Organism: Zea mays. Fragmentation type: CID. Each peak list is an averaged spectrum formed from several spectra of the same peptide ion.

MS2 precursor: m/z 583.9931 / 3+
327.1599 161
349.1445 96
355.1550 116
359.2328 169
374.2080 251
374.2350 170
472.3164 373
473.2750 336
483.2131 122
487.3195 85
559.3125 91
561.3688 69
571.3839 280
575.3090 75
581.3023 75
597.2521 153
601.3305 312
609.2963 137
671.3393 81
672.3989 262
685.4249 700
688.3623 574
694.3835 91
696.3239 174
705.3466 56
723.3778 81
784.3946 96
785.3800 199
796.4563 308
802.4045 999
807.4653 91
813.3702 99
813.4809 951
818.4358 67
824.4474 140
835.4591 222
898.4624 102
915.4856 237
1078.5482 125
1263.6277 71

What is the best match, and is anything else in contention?
IIFIGQYINSQVAQR (prob. 99%)

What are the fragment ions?
349.1445 GQY internal
374.2080 y3
374.2350 b3
473.2750 y4
487.3195 b4
601.3305 y5
671.3393 y6-NH3
672.3989 b6
688.3623 y6
784.3946 y7-H2O
785.3800 y7-NH3
802.4045 y7
807.4653 a7
818.4358 b7-NH3
835.4591 b7
898.4624 y8-NH3
915.4856 y8
1078.5482 y9
1263.6277 y11